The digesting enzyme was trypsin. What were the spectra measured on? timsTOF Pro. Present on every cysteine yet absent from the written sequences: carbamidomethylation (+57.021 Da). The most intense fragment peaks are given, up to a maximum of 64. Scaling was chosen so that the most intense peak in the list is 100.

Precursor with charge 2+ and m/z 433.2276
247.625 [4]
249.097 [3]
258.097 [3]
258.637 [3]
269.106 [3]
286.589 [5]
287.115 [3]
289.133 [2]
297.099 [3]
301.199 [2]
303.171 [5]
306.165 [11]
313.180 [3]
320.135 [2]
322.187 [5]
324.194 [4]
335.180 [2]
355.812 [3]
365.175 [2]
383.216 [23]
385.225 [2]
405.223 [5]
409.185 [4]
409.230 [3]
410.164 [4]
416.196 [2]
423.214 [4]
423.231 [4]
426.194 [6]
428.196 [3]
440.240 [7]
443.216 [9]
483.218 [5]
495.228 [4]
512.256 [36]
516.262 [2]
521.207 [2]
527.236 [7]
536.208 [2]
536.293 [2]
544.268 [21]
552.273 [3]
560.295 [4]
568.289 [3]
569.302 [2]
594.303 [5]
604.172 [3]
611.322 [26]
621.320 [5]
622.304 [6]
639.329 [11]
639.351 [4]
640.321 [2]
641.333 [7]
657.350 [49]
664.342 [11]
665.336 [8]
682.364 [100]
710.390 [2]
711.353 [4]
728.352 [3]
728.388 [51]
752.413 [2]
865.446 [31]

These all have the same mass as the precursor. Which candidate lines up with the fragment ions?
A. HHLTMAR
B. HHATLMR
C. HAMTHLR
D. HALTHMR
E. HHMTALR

Which one? D, HALTHMR.

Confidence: high
Assigned peaks: 289.133 -> y2-NH3, 306.165 -> y2, 322.187 -> b3, 405.223 -> b4-H2O, 423.231 -> b4, 426.194 -> y3-NH3, 443.216 -> y3, 527.236 -> y4-NH3, 544.268 -> y4, 560.295 -> b5, 639.329 -> y5-H2O, 640.321 -> y5-NH3, 657.350 -> y5, 710.390 -> y6-H2O, 711.353 -> y6-NH3, 728.388 -> y6, 865.446 -> parent